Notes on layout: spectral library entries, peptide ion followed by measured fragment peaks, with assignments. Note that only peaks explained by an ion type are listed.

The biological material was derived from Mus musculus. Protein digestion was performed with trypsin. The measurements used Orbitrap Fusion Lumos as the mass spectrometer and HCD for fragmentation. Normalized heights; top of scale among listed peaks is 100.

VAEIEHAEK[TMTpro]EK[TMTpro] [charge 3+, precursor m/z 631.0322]
(102.05, 8) immonium E
(110.07, 27) immonium H
(143.12, 23) a2
(171.11, 55) b2
(201.09, 14) int AE
(209.10, 11) int HA
(215.14, 10) int EI-CO
(243.13, 8) int EI
(249.10, 6) int EH-H2O
(267.11, 13) int EH
(300.16, 66) b3
(305.21, 18) whole tag
(314.17, 7) int AEI
(338.15, 8) int EHA
(451.32, 26) y1
(506.84, 22) y3++
(531.32, 12) y8+++
(542.28, 8) b5
(562.35, 13) y2-H2O
(571.36, 66) y4++
(580.36, 24) y2
(598.01, 16) y10+++
(606.88, 100) y5++
(651.35, 8) a6
(675.41, 71) y6++
(679.34, 16) b6
(730.92, 12) y7-H2O++
(739.93, 44) y7++
(750.38, 12) b7
(762.43, 7) int AEK[TMTpro]E
(796.47, 10) y8++
(879.42, 10) b8
(896.50, 6) y10++
Match confidence: 99%

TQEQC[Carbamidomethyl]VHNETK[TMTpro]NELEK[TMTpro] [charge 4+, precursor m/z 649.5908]
(101.07, 10) immonium Q
(110.07, 22) immonium H
(202.12, 9) a2
(212.10, 21) b2-H2O
(213.09, 10) b2-NH3
(230.11, 88) b2
(240.10, 13) int QE-H2O
(244.09, 7) int NE
(252.11, 9) int HN
(258.11, 15) int QE
(305.21, 28) whole tag
(359.16, 13) b3
(400.13, 15) int EQC[Carbamidomethyl]-H2O
(418.14, 9) int EQC[Carbamidomethyl]
(451.32, 90) y1
(562.35, 17) y2-H2O
(580.36, 100) y2
(617.35, 13) y10+++
(617.68, 20) y10+++ 13C
(684.92, 18) y6++
(693.45, 57) y3
(703.71, 8) y12+++
(735.45, 25) y7++
(777.45, 9) int NETK[TMTpro]
(789.41, 29) y14+++
(790.96, 7) y8-H2O++
(799.97, 20) y8++
(804.48, 8) y4-H2O
(822.49, 16) y4
(848.47, 15) y9-NH3++
(856.99, 35) y9++
(925.52, 31) y10++
(936.54, 22) y5
Match confidence: 99%